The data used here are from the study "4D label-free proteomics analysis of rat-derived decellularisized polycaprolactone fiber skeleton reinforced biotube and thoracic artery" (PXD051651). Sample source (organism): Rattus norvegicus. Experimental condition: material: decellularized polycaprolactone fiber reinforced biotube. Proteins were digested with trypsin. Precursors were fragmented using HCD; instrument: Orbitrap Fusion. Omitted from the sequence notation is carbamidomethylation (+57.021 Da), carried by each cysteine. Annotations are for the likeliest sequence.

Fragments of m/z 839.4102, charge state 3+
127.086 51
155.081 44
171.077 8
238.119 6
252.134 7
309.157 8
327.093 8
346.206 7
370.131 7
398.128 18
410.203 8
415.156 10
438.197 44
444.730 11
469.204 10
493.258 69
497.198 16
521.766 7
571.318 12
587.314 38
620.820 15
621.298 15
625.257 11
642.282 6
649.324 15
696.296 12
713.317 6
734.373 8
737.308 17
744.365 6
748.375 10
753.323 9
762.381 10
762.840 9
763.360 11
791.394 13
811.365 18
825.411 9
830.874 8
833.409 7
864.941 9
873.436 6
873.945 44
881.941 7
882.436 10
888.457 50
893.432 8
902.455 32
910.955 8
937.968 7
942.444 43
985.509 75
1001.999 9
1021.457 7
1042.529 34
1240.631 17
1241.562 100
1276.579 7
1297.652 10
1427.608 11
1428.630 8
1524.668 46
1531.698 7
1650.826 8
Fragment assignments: y4 (346.206), y7 (587.314), y8 (734.373), y9 (791.394), y10 (888.457), y10++ (444.730), y11 (985.509), y11++ (493.258), y12 (1042.529), y12++ (521.766), y14 (1240.631), y14++ (620.820), y15 (1297.652), y15++ (649.324), y17++ (748.375), y19++ (825.411), y20++ (873.945), y21++ (902.455), y22++ (937.968), y24++ (1001.999), b5 (415.156), b8 (642.282), b9 (713.317), b13 (1021.457), b16 (1276.579), b19 (1531.698), y20-H2O++ (864.941), y21-H2O++ (893.432), b4-NH3 (327.093), b5-NH3 (398.128), b6-NH3 (497.198), b8-NH3 (625.257), b9-NH3 (696.296), b10-NH3 (753.323), precursor-H2O+++ (833.409), GP-CO internal (127.086), GP internal (155.081), P(+15.99)G internal (171.077), GPP internal (252.134), GPPG internal (309.157), PGPTG internal (410.203)
Possible identities:
#1 GNDGAVGAAGPPGPTGPTGPPGFP(+15.99)GAAGAK | 0.70